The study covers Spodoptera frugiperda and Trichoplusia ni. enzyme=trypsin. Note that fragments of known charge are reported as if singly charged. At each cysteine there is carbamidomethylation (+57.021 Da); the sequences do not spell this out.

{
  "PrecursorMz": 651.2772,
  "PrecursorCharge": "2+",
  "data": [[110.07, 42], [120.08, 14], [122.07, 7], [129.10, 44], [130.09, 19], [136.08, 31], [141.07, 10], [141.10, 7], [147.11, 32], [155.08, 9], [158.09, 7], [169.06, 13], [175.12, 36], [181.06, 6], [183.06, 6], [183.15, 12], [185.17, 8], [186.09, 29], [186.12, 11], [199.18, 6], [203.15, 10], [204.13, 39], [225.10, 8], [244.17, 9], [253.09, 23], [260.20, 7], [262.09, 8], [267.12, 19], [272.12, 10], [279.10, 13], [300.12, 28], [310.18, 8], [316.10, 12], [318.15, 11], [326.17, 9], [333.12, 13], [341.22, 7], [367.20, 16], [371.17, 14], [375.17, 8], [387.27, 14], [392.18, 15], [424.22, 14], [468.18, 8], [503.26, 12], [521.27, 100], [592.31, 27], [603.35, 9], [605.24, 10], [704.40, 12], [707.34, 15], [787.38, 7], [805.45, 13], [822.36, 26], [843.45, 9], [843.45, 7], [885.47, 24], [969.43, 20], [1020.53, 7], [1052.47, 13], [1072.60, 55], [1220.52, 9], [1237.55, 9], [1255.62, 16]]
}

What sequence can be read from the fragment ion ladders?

Taking the precursor at m/z 651.2772 with its charge of 2+, we get a neutral mass of 1300.540 Da.

y series read C-terminus first; origin at water plus a proton (19.018):
y1 147.11: +128.09 = K
y2 204.13: +57.02 = G
y3 367.20: +163.07 = Y
y4 424.22: +57.02 = G
y5 521.27: +97.05 = P
y6 592.31: +71.04 = A
y7 707.34: +115.03 = D
y8 822.36: +115.02 = D
y9 969.43: +147.07 = F
Delta mass, final y ion to intact peptide (MH+): 332.12 = a stretch of undetermined residues

The b ladder begins at 1.007 (a proton) and is read from the N-terminus:
b2 186.09: +185.08 = possibly A + N, or G + Q
b3 333.12: +147.03 = M(+15.99)

That gives [185.08]M(+15.99)FDDAPGYGK; these steps do not settle the rest.

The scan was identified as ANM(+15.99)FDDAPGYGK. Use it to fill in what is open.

The gap of 185.08 is AN, calculated 185.080.
Calculated mass 1300.539 Da; observed 1300.540 Da.

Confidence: confident
What each peak is: y1 147.11 | y2 204.13 | y3 367.20 | y4 424.22 | y5 521.27 | y6 592.31 | y7 707.34 | y8 822.36 | y9 969.43 | b2 186.09 | b3 333.12 | y1-H2O 129.10 | y1-NH3 130.09 | y2-H2O 186.12 | y10-CH4SO 1052.47 | b2-NH3 169.06 | b3-NH3 316.10 | a2 158.09 | int. PG 155.08 | int. NM(+15.99) 262.09 | int. PGY 318.15 | int. PGYG 375.17 | immonium F 120.08 | immonium Y 136.08